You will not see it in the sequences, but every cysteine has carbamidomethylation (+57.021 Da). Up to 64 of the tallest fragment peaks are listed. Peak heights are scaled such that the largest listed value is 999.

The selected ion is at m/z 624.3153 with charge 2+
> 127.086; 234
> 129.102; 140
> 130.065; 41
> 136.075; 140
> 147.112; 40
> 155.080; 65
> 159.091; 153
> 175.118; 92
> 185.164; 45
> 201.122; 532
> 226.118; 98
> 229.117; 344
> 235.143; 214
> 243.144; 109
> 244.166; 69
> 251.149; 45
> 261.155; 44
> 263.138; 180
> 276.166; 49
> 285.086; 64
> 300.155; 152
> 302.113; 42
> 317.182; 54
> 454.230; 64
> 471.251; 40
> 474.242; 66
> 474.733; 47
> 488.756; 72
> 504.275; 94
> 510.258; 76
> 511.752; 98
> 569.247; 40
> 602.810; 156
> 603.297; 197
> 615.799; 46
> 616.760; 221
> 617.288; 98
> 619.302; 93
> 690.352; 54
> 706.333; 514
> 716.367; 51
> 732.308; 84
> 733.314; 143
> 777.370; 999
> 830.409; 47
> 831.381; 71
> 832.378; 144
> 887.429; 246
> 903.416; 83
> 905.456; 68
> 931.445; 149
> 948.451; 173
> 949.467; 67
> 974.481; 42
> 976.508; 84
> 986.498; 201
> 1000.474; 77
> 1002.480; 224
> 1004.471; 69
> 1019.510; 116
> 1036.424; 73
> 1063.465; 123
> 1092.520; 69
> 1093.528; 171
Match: DIAK[+43.0058]ASDEVTR
Reliability: 90%
Alternatives: n/a
Modifications: carbamylation on K4 | Intensity explained: 46% | From protein: Vinculin (VCL, P18206) | Stretches of unproven order: D1-I2, E8-V9
Peak assignments: 175.12 y1, 276.17 y2, 504.28 y4, 619.30 y5, 706.33 y6, 777.37 y7, 1019.51 y9, 510.26 y9 2+, 229.12 b2, 300.16 b3, 471.25 b4, 931.45 y8-NH3, 1002.48 y9-NH3, 454.23 b4-NH3, 263.14 b5-NH3 2+, 201.12 a2, 615.80 parent-NH3 2+, 243.14 int(AK[+43.0058])

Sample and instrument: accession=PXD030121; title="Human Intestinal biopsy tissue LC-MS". The sample comes from Homo sapiens. enzyme=trypsin. Fragment spectra were generated by HCD and measured on Orbitrap Exploris 480.